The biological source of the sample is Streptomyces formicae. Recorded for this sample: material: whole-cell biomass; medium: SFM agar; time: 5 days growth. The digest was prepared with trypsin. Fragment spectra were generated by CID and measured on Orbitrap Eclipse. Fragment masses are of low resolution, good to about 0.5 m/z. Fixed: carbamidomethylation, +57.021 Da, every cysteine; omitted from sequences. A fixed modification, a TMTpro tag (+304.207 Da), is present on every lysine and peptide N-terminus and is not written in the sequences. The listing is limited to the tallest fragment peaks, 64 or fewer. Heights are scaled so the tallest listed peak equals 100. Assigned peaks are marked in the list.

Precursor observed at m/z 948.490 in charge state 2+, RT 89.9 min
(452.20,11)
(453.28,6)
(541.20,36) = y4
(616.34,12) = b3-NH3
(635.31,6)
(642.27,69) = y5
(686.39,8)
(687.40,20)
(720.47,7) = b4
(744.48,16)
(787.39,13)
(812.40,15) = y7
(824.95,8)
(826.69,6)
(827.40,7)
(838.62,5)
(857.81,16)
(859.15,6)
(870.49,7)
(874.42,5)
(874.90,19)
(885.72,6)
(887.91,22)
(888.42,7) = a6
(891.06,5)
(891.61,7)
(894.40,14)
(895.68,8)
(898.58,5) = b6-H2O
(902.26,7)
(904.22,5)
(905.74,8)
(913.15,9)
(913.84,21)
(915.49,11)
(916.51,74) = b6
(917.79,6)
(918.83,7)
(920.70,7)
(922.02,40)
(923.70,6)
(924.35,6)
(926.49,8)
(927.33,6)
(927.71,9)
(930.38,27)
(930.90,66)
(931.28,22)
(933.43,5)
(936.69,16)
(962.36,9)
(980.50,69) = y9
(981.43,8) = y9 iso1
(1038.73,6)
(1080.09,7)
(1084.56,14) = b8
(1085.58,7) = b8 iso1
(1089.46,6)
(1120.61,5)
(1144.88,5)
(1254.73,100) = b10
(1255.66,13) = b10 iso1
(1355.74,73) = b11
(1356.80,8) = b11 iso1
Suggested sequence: VDNSPVPAGITPDFY 80%
Observed mass: 1894.965 Da